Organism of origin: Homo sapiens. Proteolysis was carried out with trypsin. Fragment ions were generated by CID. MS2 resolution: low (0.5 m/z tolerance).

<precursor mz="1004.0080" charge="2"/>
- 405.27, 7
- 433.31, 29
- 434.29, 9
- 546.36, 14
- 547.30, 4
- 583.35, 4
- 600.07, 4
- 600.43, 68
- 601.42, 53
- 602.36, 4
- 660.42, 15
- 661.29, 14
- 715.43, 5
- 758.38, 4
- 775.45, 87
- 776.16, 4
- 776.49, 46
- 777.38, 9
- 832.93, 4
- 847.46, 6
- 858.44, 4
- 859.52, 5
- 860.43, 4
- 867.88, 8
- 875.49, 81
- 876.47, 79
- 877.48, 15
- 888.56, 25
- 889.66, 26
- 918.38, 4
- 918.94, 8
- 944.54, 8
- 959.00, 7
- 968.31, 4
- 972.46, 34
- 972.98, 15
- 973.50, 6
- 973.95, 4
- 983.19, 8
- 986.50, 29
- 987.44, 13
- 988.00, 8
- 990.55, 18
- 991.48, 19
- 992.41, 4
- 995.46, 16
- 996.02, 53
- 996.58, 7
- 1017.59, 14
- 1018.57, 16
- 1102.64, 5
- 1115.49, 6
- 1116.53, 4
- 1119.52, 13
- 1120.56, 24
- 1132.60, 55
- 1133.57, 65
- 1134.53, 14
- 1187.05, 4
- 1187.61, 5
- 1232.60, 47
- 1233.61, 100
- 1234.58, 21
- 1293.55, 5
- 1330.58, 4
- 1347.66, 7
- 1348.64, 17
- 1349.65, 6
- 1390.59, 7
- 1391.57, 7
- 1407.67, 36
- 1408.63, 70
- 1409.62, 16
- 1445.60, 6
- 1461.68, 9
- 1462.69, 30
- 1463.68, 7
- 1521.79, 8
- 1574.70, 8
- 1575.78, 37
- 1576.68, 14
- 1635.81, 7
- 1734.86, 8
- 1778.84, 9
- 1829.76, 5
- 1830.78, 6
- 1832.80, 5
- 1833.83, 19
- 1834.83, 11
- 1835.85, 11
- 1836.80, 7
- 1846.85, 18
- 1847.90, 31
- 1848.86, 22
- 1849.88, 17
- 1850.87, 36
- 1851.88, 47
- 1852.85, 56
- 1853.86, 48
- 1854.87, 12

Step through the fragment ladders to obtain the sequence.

Precursor m/z 1004.0080 at 2+ works out to 2006.001 Da neutral mass.

y ions, from the C-terminus, starting at water plus a proton (19.018):
y? 600.43: +581.41 = a gap, not read here
y? 715.43: +115.00 = D
y? 875.49: +160.06 = C(+57.02)
y? 990.55: +115.06 = D
y? 1119.52: +128.97 = E
y? 1232.60: +113.08 = L/I
y? 1347.66: +115.06 = D
y? 1461.68: +114.02 = N
y? 1574.70: +113.02 = L/I
Final y -> MH+: 432.31 = Q with the terminal +304.21

Start at 1.007 (a proton) and follow the b series from the N-terminus:
b1 433.31: +432.30 = Q with the terminal +304.21
b2 546.36: +113.05 = L/I
b3 660.42: +114.06 = N
b4 775.45: +115.03 = D
b5 888.56: +113.11 = L/I
b6 1017.59: +129.03 = E
b7 1132.60: +115.01 = D
b9 1407.67: +275.07 = tentatively C(+57.02) + D, or F + Q, or M(+15.99) + Q, order unknown
b? 1832.80: +425.13 = a gap, not read here
Interval from the last b ion to the full peptide (MH+ less H2O): 156.20 = R

Sequence with mass gaps: (tmtpro)-QLNDLEDC(cam)D<gap 425.13>R. Read L as L or I.

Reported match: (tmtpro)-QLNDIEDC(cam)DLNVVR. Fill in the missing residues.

LNVV weighs 425.264, for the gap of 425.13.
Its calculated mass is 2006.006 Da, and the precursor gives 2006.001.

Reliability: 99%
Labelled peaks: 775.45 [b4]; 875.49 [y7]; 600.43 [y5]; 1132.60 [b7]; 1232.60 [y10]; 1407.67 [b9]; 433.31 [b1]; 888.56 [b5]; 990.55 [y8]; 660.42 [b3]; 546.36 [b2]; 1017.59 [b6]; 1119.52 [y9]; 434.29 [b1 M+1]; 1461.68 [y12]; 1574.70 [y13]; 1390.59 [b9-NH3]; 1347.66 [y11]; 1391.57 [b9-NH3 M+1]; 405.27 [a1]; 1115.49 [b7-NH3]; 1102.64 [y9-NH3]; 715.43 [y6]; 1832.80 [b13]; 547.30 [b2 M+1]; 1116.53 [b7-NH3 M+1]; 583.35 [y5-NH3]; 1330.58 [y11-NH3]; 858.44 [y7-NH3]; 758.38 [b4-NH3]